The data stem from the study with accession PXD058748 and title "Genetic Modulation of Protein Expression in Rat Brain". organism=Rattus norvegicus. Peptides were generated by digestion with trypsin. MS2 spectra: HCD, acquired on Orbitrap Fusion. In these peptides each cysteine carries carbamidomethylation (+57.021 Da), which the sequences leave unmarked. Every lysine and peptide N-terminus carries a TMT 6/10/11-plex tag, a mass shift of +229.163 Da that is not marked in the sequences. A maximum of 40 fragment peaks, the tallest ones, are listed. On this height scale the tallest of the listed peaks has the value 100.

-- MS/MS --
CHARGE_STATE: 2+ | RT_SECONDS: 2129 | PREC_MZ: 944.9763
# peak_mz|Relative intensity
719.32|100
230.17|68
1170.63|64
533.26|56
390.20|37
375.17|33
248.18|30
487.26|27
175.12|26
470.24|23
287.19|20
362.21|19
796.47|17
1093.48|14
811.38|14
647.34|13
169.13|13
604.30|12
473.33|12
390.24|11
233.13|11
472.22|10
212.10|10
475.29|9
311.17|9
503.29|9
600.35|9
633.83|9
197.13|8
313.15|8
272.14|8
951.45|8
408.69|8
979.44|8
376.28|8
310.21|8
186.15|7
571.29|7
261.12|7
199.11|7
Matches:
- GMDADPYNPVLPTNR	almost certain
PTMs: only the fixed ones
Molecular formula: C79[13C]4H130N21[15N]O26S
Calculated monoisotopic mass: 1887.9352 Da
Precursor mass error: +1.5 ppm
Intensity explained: 77%
Bonds covered: 9 of 14
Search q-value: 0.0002
Source protein: RNA polymerase II-associated protein 3 (Rpap3, Q68FQ7)
Location: 159-173
Stretches of unproven order: M2-D3, P6-Y7, P9-V10, P12-N14
Explained peaks: y(1) +R at 175.12, y(4) +PTN at 487.26, y(5) +L at 600.35, y(7) +PV at 796.47, y(10) +PYN at 1170.63, b(1) +G at 287.19, b(3) +MD at 533.26, b(4) +A at 604.30, b(5) +D at 719.32, b(7) +PY at 979.44, b(8) +N at 1093.48, y(2)-NH3 at 272.14, y(4)-NH3 at 470.24, a(2) at 390.24, a(7) at 951.45, internal PV-CO at 169.13, internal PV at 197.13, internal PT at 199.11, internal NP at 212.10, internal PY-CO at 233.13, internal PY at 261.12, internal PVL at 310.21, internal NPV at 311.17, internal PTN at 313.15, internal PYN at 375.17, internal PYNP at 472.22, internal PYNPV at 571.29, tag ion at 230.17